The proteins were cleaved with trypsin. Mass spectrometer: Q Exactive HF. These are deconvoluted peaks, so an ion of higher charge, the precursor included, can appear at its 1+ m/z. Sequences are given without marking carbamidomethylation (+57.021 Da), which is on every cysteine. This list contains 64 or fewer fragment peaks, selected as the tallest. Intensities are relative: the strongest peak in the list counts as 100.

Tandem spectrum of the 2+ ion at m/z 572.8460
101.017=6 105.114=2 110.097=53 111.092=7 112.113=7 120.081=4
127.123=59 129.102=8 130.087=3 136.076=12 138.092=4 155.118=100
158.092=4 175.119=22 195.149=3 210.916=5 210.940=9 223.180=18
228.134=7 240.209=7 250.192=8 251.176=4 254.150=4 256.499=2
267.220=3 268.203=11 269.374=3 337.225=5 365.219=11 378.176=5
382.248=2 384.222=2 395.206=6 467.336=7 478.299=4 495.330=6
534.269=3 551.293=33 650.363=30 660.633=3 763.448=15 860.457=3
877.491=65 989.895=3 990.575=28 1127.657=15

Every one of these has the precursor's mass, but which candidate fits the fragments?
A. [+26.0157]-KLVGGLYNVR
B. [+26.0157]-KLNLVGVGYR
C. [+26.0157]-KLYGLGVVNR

Answer: B

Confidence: strong, 90%
Ion assignments:
* 127.12 = a(1)
* 136.08 = Y immonium
* 155.12 = b(1)
* 158.09 = y(1)-NH3
* 175.12 = y(1)
* 228.13 = internal LN
* 240.21 = a(2)
* 250.19 = b(2)-H2O
* 251.18 = b(2)-NH3
* 268.20 = b(2)
* 365.22 = b(3)-NH3
* 378.18 = y(3)-NH3
* 382.25 = b(3)
* 384.22 = internal NLVG
* 395.21 = y(3)
* 467.34 = a(4)
* 478.30 = b(4)-NH3
* 495.33 = b(4)
* 534.27 = y(5)-NH3
* 551.29 = y(5)
* 650.36 = y(6)
* 763.45 = y(7)
* 860.46 = y(8)-NH3
* 877.49 = y(8)
* 990.58 = y(9)